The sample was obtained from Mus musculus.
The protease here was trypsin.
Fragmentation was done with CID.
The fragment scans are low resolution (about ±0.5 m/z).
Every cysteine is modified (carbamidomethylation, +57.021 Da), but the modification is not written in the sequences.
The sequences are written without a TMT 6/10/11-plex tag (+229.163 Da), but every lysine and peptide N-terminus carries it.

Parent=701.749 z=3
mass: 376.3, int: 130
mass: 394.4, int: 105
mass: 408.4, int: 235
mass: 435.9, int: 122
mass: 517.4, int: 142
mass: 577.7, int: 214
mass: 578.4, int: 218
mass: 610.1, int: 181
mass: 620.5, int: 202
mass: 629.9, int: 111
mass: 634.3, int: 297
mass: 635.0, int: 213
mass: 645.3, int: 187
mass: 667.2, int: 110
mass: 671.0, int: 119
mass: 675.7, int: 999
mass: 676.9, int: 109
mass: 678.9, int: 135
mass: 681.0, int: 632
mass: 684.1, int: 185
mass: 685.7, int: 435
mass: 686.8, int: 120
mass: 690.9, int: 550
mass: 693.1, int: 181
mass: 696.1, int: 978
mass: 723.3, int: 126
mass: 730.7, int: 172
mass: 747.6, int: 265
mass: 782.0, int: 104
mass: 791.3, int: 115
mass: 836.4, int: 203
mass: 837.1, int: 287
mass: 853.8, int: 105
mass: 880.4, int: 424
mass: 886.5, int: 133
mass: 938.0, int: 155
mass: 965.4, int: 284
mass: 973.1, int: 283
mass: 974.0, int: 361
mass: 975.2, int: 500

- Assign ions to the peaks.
    610.1 y(5)
  723.3 y(6)
  836.4 y(7)
  645.3 y(11) 2+
  880.4 y(13) 2+
  408.4 b(3) 2+
  634.3 b(7) 2+
  690.9 b(8) 2+
  747.6 b(9) 2+
  791.3 b(10) 2+
  965.4 b(13) 2+
  696.1 precursor-H2O 3+

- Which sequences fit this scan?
  DLKPQNILLSYANR [secure, 99%]